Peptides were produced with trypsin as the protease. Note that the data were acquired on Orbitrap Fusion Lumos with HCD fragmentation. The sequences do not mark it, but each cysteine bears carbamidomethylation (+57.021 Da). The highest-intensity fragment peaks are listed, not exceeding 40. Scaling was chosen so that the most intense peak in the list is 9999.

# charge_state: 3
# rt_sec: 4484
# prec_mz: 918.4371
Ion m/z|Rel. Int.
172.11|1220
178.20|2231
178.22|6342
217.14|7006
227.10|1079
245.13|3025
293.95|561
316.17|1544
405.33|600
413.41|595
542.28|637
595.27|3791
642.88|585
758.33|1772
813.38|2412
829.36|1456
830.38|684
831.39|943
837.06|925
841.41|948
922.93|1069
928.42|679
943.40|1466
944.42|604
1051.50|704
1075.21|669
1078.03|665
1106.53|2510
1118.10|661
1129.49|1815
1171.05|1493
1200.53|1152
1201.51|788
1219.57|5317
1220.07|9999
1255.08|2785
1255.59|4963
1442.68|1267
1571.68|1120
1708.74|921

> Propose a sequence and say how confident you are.
MIAPEGSLVFHEK(gg)AWNAYPYCR
Confidence: 99%

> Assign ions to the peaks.
y(19)^2 13C 1220.07, a(2) 217.14, y(19)^2 1219.57, y(20)^2 13C 1255.59, y(4) 595.27, b(2) 245.13, y(20)^2 1255.08, y(17)^2 1106.53, y(19)^3 813.38, y(8) 1129.49, y(5) 758.33, b(3) 316.17, y(18)^2 1171.05, y(7) 943.40, y(6) 829.36, y(10) 1442.68, y(9) 1200.53, y(11) 1571.68, internal PE 227.10, y(20)^3 837.06, y(12) 1708.74, y(13)^2 928.42, y(16)^2 1078.03